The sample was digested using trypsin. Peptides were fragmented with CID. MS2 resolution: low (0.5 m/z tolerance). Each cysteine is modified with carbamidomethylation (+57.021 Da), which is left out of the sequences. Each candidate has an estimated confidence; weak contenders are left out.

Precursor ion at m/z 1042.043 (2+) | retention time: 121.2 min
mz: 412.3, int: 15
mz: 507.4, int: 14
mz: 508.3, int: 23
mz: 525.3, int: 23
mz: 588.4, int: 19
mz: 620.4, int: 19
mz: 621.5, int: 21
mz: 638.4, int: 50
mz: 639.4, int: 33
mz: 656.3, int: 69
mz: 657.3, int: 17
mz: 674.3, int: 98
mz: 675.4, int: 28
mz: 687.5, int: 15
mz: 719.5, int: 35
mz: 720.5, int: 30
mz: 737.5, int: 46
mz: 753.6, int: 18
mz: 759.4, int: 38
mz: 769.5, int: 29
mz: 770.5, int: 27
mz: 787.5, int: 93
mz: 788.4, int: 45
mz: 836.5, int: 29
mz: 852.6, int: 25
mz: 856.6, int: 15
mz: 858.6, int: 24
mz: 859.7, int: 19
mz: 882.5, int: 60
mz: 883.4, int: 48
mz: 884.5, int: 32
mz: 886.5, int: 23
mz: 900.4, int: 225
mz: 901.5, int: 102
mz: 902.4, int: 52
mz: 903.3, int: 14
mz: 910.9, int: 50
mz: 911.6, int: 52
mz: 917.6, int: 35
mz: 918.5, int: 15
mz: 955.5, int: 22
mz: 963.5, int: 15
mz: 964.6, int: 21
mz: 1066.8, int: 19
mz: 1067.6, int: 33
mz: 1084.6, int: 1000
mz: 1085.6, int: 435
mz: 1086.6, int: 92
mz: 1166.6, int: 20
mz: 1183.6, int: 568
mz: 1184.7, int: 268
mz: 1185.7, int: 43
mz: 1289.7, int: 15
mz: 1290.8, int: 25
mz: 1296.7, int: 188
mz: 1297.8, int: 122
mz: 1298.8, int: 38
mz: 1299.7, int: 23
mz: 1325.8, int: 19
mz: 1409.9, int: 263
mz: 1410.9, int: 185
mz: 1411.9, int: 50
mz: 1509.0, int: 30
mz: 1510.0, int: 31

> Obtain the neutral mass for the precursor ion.
2082.071 Da, the result of (m/z minus 1.00728) times 2.

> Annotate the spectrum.
588.4 (y(5)), 858.6 (y(8) +VNG), 1084.6 (y(10) +PE), 1183.6 (y(11) +V), 1296.7 (y(12) +I), 1409.9 (y(13) +L), 1509.0 (y(14) +V), 674.3 (b(6)), 787.5 (b(7) +L), 900.4 (b(8) +I), 1067.6 (y(10)-NH3), 1166.6 (y(11)-NH3), 656.3 (b(6)-H2O), 769.5 (b(7)-H2O), 882.5 (b(8)-H2O), 675.4 (b(6)+i), 788.4 (b(7)+i), 901.5 (b(8)+i), 1085.6 (y(10)+i), 1184.7 (y(11)+i), 1297.8 (y(12)+i), 1410.9 (y(13)+i), 1510.0 (y(14)+i)

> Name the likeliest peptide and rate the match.
M[+15.9949]DPNTVLIVPEVNGDLVNK
Conf.: 0.99

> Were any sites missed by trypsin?
Count: 0.

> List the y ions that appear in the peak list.
y5, y8, y10, y11, y12, y13 and y14.